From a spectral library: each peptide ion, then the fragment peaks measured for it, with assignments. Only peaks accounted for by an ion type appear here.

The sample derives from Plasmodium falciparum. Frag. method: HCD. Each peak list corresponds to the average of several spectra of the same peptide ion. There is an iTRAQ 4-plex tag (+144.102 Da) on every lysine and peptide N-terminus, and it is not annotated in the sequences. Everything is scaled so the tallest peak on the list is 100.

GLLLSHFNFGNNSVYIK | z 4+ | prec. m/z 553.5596
110.072;19 immonium H
136.076;50 immonium Y
145.109;14 whole tag
291.216;100 y1
315.217;5 b2
374.238;5 b6-H2O 2+
383.243;9 b6 2+
404.302;47 y2
428.302;10 b3
513.799;22 b8 2+
541.390;7 b4
567.366;43 y3
587.333;9 b9 2+
610.409;7 b5-H2O
615.846;11 b10 2+
628.421;8 b5
666.434;6 y4
672.867;14 b11 2+
729.888;5 b12 2+
747.461;5 b6-H2O
Probability: 99%

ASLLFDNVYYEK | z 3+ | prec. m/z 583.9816
102.056;18 immonium E
136.077;66 immonium Y
145.109;21 whole tag
291.217;100 y1
303.181;8 b2
377.149;3 int FDN
388.271;12 a3
398.256;5 b3-H2O
402.250;18 y2-H2O
416.266;41 b3
420.261;33 y2
501.356;10 a4
529.351;39 b4
648.428;3 a5
676.422;7 b5
746.391;22 y4
791.449;17 b6
877.497;2 a7
905.493;13 b7
959.507;7 y6
1004.563;3 b8
Probability: 99%